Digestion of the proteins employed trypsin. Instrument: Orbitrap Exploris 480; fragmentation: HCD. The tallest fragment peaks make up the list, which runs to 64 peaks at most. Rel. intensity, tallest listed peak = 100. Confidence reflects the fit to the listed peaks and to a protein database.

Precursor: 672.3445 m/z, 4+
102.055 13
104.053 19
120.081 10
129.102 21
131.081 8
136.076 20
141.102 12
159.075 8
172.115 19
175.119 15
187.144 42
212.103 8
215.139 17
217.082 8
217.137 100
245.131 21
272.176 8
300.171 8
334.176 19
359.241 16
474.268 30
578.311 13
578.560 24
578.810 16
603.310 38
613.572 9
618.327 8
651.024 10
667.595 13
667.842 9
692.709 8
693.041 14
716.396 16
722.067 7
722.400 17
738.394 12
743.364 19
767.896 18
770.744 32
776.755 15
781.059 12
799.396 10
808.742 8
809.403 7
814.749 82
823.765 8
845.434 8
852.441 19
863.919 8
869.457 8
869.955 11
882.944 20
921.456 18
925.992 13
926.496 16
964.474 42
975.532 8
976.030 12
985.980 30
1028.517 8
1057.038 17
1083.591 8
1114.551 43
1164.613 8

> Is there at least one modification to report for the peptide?
No.

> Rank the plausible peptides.
MITIDGKYTEARVFTDELEDLAR (99%)

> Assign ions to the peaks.
- 175.119: y1 +R
- 359.241: y3 +LA
- 474.268: y4 +D
- 603.310: y5 +E
- 716.396: y6 +L
- 845.434: y7 +E
- 767.896: y13^2
- 882.944: y15^2 +TE
- 964.474: y16^2 +Y
- 1028.517: y17^2 +K
- 1057.038: y18^2 +G
- 1114.551: y19^2 +D
- 743.364: y19^3
- 781.059: y20^3 +I
- 814.749: y21^3 +T
- 852.441: y22^3 +I
- 245.131: b2 +MI
- 921.456: b16^2
- 985.980: b17^2 +E
- 217.137: a2
- 667.842: prec-H2O^4
- 187.144: internal IT-CO
- 215.139: internal IT
- 217.082: internal TD
- 102.055: immonium E
- 104.053: immonium M
- 120.081: immonium F
- 136.076: immonium Y

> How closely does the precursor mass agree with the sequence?
That is an error of +6.3 ppm, since the calculated m/z is 672.3403.

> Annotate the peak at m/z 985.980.
m/z 985.980: b17^2, the first 17 residues (MITIDGKYTEARVFTDE), charge 2+.

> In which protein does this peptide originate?
3'-phosphate/5'-hydroxy nucleic acid ligase (Amuc_0909, B2UQK6), residues 1 to 23.